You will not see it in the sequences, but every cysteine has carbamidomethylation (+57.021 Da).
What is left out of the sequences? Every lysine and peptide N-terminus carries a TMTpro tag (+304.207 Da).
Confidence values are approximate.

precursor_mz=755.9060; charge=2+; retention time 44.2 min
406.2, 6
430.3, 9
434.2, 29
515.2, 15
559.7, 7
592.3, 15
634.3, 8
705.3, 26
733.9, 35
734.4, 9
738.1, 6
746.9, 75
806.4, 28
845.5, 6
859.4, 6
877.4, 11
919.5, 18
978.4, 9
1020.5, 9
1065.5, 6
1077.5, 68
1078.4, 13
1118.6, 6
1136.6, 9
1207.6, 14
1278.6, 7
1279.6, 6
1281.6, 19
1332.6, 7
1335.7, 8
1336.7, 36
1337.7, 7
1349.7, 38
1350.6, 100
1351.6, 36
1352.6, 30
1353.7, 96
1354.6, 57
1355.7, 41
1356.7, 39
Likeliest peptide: EGTLTATSAAER
Conf.: very high
Mods: only the fixed ones; Calculated monoisotopic mass: 1509.7959 Da; Error: +1.0 ppm; Cleavages seen: 9 of 11; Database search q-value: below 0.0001; Observed mass: 1509.797 Da; Stretches of unproven order: L4-A6
Peak identities:
406.2, 6 [a1]
430.3, 9 [unassigned]
434.2, 29 [b1]
515.2, 15 [y5-H2O]
559.7, 7 [unassigned]
592.3, 15 [b3]
634.3, 8 [y6]
705.3, 26 [y7 or b4]
733.9, 35 [unassigned]
734.4, 9 [unassigned]
738.1, 6 [unassigned]
746.9, 75 [parent-H2O(2+)]
806.4, 28 [b5 or y8]
845.5, 6 [unassigned]
859.4, 6 [b6-H2O]
877.4, 11 [b6]
919.5, 18 [y9]
978.4, 9 [b7]
1020.5, 9 [y10]
1065.5, 6 [b8]
1077.5, 68 [y11]
1078.4, 13 [y11 13C]
1118.6, 6 [b9-H2O]
1136.6, 9 [b9]
1207.6, 14 [b10]
1278.6, 7 [unassigned]
1279.6, 6 [unassigned]
1281.6, 19 [unassigned]
1332.6, 7 [unassigned]
1335.7, 8 [unassigned]
1336.7, 36 [b11]
1337.7, 7 [b11 13C]
1349.7, 38 [unassigned]
1350.6, 100 [unassigned]
1351.6, 36 [unassigned]
1352.6, 30 [unassigned]
1353.7, 96 [unassigned]
1354.6, 57 [unassigned]
1355.7, 41 [unassigned]
1356.7, 39 [unassigned]

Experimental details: Derived from Streptomyces formicae. Digestion was done with trypsin. Mass spectrometer: Orbitrap Eclipse. Fragmentation method: CID. Fragment tolerance: 0.5 m/z.